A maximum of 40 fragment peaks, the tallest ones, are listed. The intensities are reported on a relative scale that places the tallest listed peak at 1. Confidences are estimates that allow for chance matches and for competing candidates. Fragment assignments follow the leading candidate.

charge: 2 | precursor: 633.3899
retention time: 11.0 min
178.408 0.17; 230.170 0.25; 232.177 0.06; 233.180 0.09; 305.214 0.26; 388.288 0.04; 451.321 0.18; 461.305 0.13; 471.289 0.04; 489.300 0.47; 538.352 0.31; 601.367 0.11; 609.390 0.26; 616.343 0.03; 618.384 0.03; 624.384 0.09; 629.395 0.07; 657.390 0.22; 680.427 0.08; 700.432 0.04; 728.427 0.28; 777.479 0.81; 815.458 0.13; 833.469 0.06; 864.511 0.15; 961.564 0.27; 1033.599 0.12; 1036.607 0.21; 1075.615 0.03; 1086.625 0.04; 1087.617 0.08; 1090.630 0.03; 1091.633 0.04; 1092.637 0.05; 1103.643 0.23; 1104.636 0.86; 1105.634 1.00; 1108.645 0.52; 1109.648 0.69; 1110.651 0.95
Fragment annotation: y1 +K(tmtpro) at 451.321, y2 +S at 538.352, y3 +A at 609.390, y4 +A at 680.427, y5 +P at 777.479, y6 +S at 864.511, b2 +(tmtpro)-PS at 489.300, b4 +PA at 657.390, b5 +A at 728.427, b6 +S at 815.458, b2-H2O at 471.289, a2 at 461.305, a4 at 629.395, a5 at 700.432, parent-H2O^2 at 624.384, tag ion at 305.214
What it could be:
- (tmtpro)-PSPAASK(tmtpro) 0.99
Chemical formula: C44[13C]14H98N10[15N]4O16
Calculated mass: 1264.7636 Da
Error: +1.3 ppm
Share of listed intensity explained: 37%
Cleavages seen: 6 of 6
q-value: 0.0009
Protein: Thioredoxin-dependent peroxide reductase, mitochondrial (PRDX3, P30048)
Residues: 242-248
Species: Homo sapiens

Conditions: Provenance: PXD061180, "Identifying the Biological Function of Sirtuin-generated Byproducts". Species: Homo sapiens. Sample conditions: strain: HCT116; material: cell lysate; extract: soluble fraction after 48-58 °C heat gradient; multiplexed treatments: water control, O-acetyl-ADP-ribose, ADP-ribose, nicotinamide, NAD, AMP (1 mM each). Protease used: trypsin. Which instrument and fragmentation? Orbitrap Fusion Lumos and HCD.